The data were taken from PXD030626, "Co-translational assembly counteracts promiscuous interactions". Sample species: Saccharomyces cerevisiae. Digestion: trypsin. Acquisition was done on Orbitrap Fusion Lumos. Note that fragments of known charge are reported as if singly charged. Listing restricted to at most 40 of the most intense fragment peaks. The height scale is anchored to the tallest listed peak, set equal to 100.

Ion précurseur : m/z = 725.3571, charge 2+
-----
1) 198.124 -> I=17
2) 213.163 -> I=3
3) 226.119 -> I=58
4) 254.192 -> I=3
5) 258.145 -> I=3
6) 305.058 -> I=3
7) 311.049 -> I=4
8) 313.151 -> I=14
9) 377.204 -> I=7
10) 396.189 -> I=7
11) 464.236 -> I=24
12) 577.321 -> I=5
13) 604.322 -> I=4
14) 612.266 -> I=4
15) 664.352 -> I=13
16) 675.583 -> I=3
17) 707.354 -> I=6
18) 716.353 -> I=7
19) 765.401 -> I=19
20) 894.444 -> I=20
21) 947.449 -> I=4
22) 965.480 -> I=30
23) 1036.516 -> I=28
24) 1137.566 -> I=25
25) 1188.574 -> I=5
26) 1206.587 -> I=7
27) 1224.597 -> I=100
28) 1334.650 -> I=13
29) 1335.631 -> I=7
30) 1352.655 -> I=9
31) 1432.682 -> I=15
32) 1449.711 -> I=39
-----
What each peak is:
y12 1224.60
b2 226.12
prec 1449.71
y9 965.48
y10 1036.52
y11 1137.57
y4 464.24
y8 894.44
y7 765.40
a2 198.12
b3 313.15
y13-H2O 1334.65
y6 664.35
y13 1352.66
b4-H2O 396.19
prec-H2O^2 716.35
y12-H2O 1206.59
y3 377.20
y13-NH3 1335.63
y5 577.32
y2-H2O 258.15
Best candidate: PQSTAAETSISTEK, 99%
Modifications: none
Precursor mass error: +0.1 ppm
Intensity explained: 89%
Cleavages seen: 11 of 13
Protein match: Nucleoporin NUP82 (NUP82, P40368)
Position in protein: 456-469
Species: Saccharomyces cerevisiae